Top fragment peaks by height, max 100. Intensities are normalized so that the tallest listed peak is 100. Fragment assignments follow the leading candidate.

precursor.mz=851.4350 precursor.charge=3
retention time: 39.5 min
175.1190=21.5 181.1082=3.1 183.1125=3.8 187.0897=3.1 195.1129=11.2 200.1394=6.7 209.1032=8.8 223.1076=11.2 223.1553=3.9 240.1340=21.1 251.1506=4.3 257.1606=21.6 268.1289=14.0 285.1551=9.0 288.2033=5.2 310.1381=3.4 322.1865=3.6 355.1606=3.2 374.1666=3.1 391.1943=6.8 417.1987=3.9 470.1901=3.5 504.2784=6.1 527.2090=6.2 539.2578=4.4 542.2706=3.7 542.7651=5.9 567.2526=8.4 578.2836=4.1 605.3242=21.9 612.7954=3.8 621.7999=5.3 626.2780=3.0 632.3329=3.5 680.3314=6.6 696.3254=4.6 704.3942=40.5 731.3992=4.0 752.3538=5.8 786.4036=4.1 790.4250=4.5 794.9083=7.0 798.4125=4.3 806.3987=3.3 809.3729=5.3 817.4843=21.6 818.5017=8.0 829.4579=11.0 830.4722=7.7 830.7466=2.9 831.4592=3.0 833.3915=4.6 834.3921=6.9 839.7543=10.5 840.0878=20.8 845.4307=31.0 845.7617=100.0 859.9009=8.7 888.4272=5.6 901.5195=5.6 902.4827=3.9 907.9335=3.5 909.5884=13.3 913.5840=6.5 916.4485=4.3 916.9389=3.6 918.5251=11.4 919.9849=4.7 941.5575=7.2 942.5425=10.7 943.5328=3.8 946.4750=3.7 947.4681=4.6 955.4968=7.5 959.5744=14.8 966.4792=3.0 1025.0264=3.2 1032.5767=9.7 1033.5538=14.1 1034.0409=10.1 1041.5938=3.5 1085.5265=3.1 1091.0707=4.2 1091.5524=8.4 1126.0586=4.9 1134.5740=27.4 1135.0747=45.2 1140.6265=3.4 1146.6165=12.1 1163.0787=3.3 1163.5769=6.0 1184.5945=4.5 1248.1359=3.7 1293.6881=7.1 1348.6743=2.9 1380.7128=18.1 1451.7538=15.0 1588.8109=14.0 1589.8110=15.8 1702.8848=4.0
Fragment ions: 845.7617 (p-NH3³⁺), 1135.0747 (y21²⁺ isotope), 704.3942 (y6), 845.4307 (p-H2O³⁺), 1134.5740 (y21²⁺), 605.3242 (y5), 257.1606 (a2), 817.4843 (y7), 175.1190 (y1), 1380.7128 (y12), 1589.8110 (y14 isotope), 1451.7538 (y13), 1033.5538 (y19²⁺), 268.1289 (b2-NH3), 1588.8109 (y14), 1146.6165 (y10), 918.5251 (y8), 1032.5767 (y9), 285.1551 (b2), 209.1032 (int(AH)), 859.9009 (b16-NH3²⁺), 955.4968 (y17²⁺), 1293.6881 (y11), 794.9083 (y14²⁺), 391.1943 (y3), 527.2090 (b5-NH3), 504.2784 (y4), 542.7651 (b10-NH3²⁺), 752.3538 (b14-NH3²⁺), 621.7999 (b12-NH3²⁺), 809.3729 (b15-NH3²⁺), 1126.0586 (y21-NH3²⁺), 919.9849 (y16²⁺), 833.3915 (b8-H2O), 947.4681 (b9-NH3), 696.3254 (b7-H2O), 916.4485 (b17-NH3²⁺), 251.1506 (int(HI)), 1091.0707 (y20²⁺), 786.4036 (y14-NH3²⁺), 578.2836 (b11-NH3²⁺), 417.1987 (b8-H2O²⁺), 223.1553 (int(HI-CO)), 946.4750 (b9-H2O), 542.2706 (b10-H2O²⁺), 322.1865 (int(AHI)), 470.1901 (b4-NH3), 355.1606 (b3-NH3), 1025.0264 (b19²⁺), 374.1666 (y3-NH3), 181.1082 (int(AH-CO)), 626.2780 (b6-NH3)
Peptide candidates:
* [+57.0215]-QVSDGVAHIHASFNNTIVTITDR [0.25]
Neutral mass: 2551.283 Da

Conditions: Conditions of this sample: method: data-dependent acquisition. The protein sample was treated with trypsin for digestion. The method of fragmentation was HCD.